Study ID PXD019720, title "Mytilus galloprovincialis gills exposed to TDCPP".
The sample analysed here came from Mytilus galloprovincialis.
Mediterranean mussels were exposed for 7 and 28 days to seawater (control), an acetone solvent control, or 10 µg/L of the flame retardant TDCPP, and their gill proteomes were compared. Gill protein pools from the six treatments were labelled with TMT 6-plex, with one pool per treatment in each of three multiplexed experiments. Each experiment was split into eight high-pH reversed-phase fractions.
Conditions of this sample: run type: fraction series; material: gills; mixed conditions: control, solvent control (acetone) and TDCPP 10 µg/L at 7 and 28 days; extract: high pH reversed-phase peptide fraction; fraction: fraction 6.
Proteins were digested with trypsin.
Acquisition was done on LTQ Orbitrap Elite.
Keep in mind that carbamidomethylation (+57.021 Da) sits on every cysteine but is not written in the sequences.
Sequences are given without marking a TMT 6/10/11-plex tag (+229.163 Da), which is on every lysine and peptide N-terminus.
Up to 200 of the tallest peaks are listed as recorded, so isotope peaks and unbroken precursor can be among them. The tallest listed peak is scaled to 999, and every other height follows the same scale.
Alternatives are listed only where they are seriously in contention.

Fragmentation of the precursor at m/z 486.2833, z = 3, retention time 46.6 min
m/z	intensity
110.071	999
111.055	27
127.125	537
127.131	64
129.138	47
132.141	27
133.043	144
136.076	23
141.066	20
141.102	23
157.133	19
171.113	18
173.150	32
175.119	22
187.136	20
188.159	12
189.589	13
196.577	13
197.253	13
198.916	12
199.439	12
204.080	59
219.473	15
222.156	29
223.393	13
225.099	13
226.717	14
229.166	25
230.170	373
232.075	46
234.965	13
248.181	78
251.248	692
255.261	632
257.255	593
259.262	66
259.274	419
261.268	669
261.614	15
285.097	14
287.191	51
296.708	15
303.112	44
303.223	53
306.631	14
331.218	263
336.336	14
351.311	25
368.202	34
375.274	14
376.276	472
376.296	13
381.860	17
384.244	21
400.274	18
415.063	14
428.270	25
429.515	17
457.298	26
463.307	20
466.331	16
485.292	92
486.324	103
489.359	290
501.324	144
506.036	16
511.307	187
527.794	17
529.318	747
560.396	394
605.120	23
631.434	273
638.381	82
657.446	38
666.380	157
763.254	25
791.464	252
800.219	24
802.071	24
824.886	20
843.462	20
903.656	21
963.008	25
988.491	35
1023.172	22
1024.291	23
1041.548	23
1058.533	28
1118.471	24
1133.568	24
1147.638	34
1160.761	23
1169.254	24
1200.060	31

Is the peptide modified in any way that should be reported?
No, nothing to report.

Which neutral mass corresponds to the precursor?
The neutral mass is 1455.828 Da, from (m/z − 1.00728) × 3.

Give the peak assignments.
ion	m/z
y1	376.276
y2	489.359
y3	560.396
y4	631.434
y5	791.464
b1	331.218
b2	428.270
b3	529.318
b4	666.380
b3-H2O	511.307
a1	303.223
a2	400.274
a3	501.324
a4	638.381
internal CA-CO	204.080
internal CA	232.075
internal CAA	303.112
Imm-H	110.071
Imm-C(cam)	133.043
cleaved tag	230.170
reporter	127.125
reporter	127.131
reporter	129.138

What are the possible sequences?
TPTHCAAIK
Est. probability: 99%

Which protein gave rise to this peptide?
Uncharacterized protein (MGAL_10B031123, A0A8B6G7P5), residues 586 to 594.

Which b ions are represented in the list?
b1, b2, b3 and b4.